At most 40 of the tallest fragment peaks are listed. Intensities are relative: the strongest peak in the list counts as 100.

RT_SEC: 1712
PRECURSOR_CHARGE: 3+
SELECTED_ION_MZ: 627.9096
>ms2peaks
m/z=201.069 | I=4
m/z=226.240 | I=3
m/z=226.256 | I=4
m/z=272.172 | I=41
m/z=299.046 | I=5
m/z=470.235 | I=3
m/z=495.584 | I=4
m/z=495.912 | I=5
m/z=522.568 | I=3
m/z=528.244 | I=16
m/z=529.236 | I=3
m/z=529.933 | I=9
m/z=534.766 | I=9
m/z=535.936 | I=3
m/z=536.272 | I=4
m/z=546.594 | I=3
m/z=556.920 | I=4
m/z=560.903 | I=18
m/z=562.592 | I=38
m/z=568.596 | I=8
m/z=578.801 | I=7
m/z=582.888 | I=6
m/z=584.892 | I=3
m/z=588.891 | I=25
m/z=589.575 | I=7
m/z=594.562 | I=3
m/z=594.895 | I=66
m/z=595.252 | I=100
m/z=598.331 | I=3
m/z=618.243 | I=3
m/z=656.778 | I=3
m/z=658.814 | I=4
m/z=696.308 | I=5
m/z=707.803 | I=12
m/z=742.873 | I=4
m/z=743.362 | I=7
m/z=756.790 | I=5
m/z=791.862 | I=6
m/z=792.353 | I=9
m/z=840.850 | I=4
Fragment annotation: 272.172 (y2), 696.308 (y5), 534.766 (y8 2+), 299.046 (b2), 470.235 (y4-H3PO4), 598.331 (y5-H3PO4), 201.069 (b2-H3PO4), 756.790 (b12-H3PO4 2+), 595.252 (precursor-H3PO4 3+)
Candidates:
* MS[Phospho]PNHS[Phospho]PFKKES[Phospho]PR (85%)
Modified residues: phosphorylation on S2, phosphorylation on S6 and phosphorylation on S12
Calculated mass: 1880.7083 Da
Mass error: -0.7 ppm

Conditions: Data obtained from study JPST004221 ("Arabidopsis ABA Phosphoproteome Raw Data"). The sample was sourced from Arabidopsis thaliana. Recorded for this sample: strain: Col-0; genotype: wild type; material: shoot; treatment: abscisic acid (ABA); dose: 50 µM; time: 90 min; extract: phosphopeptide enrichment (HAMMOC). Cleaved with trypsin. Acquisition details: instrument Q Exactive, fragmentation HCD.